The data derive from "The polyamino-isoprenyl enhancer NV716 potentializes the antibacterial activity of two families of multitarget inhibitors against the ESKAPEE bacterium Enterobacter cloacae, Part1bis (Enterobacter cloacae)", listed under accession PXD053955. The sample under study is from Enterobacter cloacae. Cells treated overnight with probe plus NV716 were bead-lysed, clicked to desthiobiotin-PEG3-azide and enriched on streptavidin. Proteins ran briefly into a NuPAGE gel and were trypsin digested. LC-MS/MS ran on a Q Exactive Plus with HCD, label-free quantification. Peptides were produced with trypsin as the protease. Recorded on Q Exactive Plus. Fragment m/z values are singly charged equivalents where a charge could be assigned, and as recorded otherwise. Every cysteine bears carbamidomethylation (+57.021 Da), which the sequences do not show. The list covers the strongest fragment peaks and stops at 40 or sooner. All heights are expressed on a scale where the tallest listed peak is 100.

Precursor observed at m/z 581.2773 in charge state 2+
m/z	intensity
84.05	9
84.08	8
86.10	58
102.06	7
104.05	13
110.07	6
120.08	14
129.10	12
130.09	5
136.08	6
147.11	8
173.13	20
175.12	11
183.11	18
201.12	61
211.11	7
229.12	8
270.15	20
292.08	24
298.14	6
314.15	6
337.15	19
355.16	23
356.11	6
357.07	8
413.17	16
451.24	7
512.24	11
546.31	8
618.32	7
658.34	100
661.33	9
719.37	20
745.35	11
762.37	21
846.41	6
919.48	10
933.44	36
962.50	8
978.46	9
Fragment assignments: 147.11 [y1], 658.34 [y6], 846.41 [y8], 933.44 [y9], 229.12 [b2], 129.10 [y1-H2O], 130.09 [y1-NH3], 211.11 [b2-H2O], 298.14 [b3-H2O], 355.16 [b4-H2O], 102.06 [a1], 201.12 [a2], 413.17 [PGEE internal], 512.24 [PGEEV internal], 84.05 [immonium E-H2O], 84.08 [immonium K-NH3], 104.05 [immonium M]
ID: EVSGMPGEEVK [probable, 90%]
Formula: C48H80N12O19S
Calculated mass: 1160.5383 Da
Explained intensity: 51%
Bond coverage: 4 of 10
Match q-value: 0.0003
From protein: AMP nucleosidase (amn, A0ABD0BYE1)
Position in protein: 357-367
Taxon: Enterobacter cloacae
Residues whose order the peaks leave open: E1-V2, G4-M5, P6-V10